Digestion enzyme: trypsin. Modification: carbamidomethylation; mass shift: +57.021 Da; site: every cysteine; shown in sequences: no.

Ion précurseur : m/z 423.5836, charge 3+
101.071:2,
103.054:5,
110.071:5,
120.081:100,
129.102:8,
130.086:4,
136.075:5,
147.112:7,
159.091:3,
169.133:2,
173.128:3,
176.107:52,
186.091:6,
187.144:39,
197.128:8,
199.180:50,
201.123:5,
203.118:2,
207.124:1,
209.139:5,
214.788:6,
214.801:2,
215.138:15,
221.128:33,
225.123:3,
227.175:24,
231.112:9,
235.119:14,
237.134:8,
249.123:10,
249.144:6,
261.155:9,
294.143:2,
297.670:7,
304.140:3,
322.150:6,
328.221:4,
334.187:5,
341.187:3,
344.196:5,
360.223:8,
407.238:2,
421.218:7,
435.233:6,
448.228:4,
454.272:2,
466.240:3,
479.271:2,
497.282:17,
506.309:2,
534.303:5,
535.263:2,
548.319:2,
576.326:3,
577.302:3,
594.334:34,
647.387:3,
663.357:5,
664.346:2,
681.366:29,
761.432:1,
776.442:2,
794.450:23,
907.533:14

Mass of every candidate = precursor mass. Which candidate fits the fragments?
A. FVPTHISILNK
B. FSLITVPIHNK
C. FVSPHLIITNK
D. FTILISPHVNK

D, which is FTILISPHVNK.

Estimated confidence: confident
Explained peaks: y1 147.112 | y2 261.155 | y3 360.223 | y4 497.282 | y4++ 249.144 | y5 594.334 | y5++ 297.670 | y6 681.366 | y6++ 341.187 | y7 794.450 | y8 907.533 | y8++ 454.272 | b2 249.123 | y1-H2O 129.102 | y1-NH3 130.086 | y4-H2O 479.271 | y5-NH3 577.302 | y6-H2O 663.357 | y6-NH3 664.346 | y7-H2O 776.442 | b2-H2O 231.112 | b3-H2O 344.196 | a2 221.128 | internal IS-CO 173.128 | internal TI-CO 187.144 | internal TI-H2O 197.128 | internal IL-CO 199.180 | internal IS 201.123 | internal PH-CO 207.124 | internal HV-CO 209.139 | internal TI 215.138 | internal IL 227.175 | internal PH 235.119 | internal HV 237.134 | internal SPH-H2O 304.140 | internal SPH 322.150 | internal TIL 328.221 | internal PHV 334.187 | internal SPHV 421.218 | internal ISPH 435.233 | internal PHVN 448.228 | immonium H 110.071 | immonium F 120.081